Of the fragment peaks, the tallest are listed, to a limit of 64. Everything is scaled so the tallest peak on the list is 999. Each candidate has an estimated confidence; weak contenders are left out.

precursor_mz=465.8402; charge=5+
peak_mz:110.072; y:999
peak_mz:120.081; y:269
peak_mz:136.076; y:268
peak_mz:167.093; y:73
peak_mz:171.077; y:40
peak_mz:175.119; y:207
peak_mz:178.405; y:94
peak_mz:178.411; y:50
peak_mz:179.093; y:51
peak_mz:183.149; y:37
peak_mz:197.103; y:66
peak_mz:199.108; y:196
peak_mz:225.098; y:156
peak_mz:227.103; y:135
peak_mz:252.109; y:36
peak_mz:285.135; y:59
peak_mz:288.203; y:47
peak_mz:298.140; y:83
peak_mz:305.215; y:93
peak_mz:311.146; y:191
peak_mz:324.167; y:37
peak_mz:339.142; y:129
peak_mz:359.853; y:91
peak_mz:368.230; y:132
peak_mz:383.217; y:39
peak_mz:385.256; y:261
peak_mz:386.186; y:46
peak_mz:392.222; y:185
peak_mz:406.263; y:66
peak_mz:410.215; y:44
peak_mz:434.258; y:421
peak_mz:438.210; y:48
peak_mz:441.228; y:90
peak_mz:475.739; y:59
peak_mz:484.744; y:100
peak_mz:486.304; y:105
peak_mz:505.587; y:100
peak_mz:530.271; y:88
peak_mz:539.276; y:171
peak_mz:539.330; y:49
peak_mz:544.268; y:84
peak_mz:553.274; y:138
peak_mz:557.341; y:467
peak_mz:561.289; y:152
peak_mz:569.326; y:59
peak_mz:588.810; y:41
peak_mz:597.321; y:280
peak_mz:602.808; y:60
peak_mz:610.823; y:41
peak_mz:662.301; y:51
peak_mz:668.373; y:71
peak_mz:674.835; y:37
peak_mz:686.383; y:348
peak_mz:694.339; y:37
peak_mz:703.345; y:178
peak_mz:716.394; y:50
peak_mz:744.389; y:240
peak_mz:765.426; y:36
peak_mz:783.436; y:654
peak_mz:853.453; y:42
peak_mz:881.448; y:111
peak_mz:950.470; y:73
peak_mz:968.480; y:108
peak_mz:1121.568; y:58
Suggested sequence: [TMTpro]-EYFHSHVSGGHPEATPLR (almost certain, 99%)
Mods: a TMTpro tag on the N-terminus
Molecular formula: C98[13C]7H154N28[15N]2O30
Theoretical neutral mass: 2324.1623 Da
Precursor mass error: +1.0 ppm
Share of listed intensity explained: 86%
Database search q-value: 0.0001
Protein's organism: Homo sapiens
Measured neutral mass: 2324.165 Da
Identified fragments: H immonium = 110.072; y7 = 783.436; y5 = 557.341; b1 = 434.258; y6 = 686.383; b2 = 597.321; F immonium = 120.081; Y immonium = 136.076; y3 = 385.256; b3 = 744.389; y1 = 175.119; int. TP = 199.108; y7++ = 392.222; b10++ = 703.345; int. HS = 225.098; y11++ = 561.289; b6++ = 553.274; int. PE = 227.103; y3-NH3 = 368.230; int. SGGH = 339.142; b4 = 881.448; b5 = 968.480; y4 = 486.304; b5++ = 484.744; intact tag = 305.215; b4++ = 441.228; b6-H2O++ = 544.268; int. PEA = 298.140; b5-H2O = 950.470; y6-H2O = 668.373; a1 = 406.263; int. HS-CO = 197.103; b7++ = 602.808; a2 = 569.326; int. FH = 285.135; b5-H2O++ = 475.739; y11 = 1121.568; a3 = 716.394; y5-H2O = 539.330; y2 = 288.203; a4 = 853.453; y12++ = 610.823; y7-H2O++ = 383.217; int. SHV = 324.167; b10-H2O++ = 694.339; b9++ = 674.835; y7-H2O = 765.426; int. GGH = 252.109

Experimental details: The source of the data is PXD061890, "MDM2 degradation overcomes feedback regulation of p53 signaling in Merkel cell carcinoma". The sample was obtained from Homo sapiens. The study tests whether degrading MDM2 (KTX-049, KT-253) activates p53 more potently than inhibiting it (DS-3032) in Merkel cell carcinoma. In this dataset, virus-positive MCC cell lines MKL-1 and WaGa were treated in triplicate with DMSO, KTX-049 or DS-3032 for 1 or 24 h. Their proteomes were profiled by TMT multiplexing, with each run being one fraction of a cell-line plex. Proteolytic enzyme: trypsin. Peptides were fragmented with HCD and the spectra were recorded on Orbitrap Fusion Lumos.